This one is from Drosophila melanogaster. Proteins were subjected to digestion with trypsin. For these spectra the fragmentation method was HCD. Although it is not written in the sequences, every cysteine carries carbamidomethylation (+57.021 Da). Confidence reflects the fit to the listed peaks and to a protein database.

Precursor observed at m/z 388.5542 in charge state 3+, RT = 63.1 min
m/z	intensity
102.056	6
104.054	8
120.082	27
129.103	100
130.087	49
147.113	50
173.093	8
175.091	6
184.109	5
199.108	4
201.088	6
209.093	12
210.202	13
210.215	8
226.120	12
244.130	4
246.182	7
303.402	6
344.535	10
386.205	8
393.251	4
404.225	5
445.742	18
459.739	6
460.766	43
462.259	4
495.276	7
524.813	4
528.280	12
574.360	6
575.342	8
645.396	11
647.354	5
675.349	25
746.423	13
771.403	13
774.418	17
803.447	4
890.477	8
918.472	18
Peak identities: {"102.056": "immonium E", "120.082": "immonium F", "129.103": "y1-H2O", "130.087": "y1-NH3", "147.113": "y1", "226.120": "b2-H2O", "244.130": "b2", "246.182": "y2", "386.205": "b6²⁺", "393.251": "y3", "404.225": "y6²⁺", "459.739": "b7²⁺", "460.766": "y7²⁺", "524.813": "y8²⁺", "528.280": "LREE internal", "771.403": "b6", "890.477": "a7", "918.472": "b7"}
Suggested sequence: DKLREEFVK (prob. 99%)
Elemental formula: C52H86N14O16 | Theoretical neutral mass: 1162.6346 Da | Error: +5.3 ppm | Intensity explained: 65% | Cleavages seen: 6 of 8 | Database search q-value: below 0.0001 | Neutral mass: 1162.641 Da | Stretches of unproven order: R4-E6